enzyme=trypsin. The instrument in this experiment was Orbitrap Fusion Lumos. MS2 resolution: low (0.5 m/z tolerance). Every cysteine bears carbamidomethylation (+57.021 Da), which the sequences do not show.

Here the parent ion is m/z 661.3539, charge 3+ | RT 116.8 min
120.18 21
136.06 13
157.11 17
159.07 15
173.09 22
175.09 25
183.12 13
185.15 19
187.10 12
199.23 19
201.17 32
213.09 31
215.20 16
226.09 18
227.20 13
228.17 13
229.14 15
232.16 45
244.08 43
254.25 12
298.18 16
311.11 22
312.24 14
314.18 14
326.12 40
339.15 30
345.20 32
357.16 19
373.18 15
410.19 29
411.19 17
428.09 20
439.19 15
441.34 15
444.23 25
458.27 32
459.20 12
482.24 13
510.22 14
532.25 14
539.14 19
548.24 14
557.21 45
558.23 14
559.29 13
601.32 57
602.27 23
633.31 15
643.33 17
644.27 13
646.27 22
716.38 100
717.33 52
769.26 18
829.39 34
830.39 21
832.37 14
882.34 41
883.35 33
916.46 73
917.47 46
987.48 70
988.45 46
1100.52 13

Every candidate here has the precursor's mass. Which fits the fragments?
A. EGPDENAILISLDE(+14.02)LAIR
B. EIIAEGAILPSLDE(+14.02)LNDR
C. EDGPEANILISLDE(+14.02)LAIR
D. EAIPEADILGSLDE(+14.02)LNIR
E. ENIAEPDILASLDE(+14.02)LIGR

Final answer: E, ENIAEPDILASLDE(+14.02)LIGR.

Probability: 0.90
Fragment annotation: y1 at 175.09, y2 at 232.16, y3 at 345.20, y3++ at 173.09, y4 at 458.27, y5 at 601.32, y6 at 716.38, y7 at 829.39, y8 at 916.46, y9 at 987.48, y10 at 1100.52, b2 at 244.08, b3 at 357.16, b4 at 428.09, b5 at 557.21, b7 at 769.26, b8 at 882.34, y1-H2O at 157.11, b2-H2O at 226.09, b3-H2O at 339.15, b4-H2O at 410.19, b5-H2O at 539.14, y4 M+1 at 459.20, b5 M+1 at 558.23, y5 M+1 at 602.27, y6 M+1 at 717.33, y7 M+1 at 830.39, y8 M+1 at 917.47, y9 M+1 at 988.45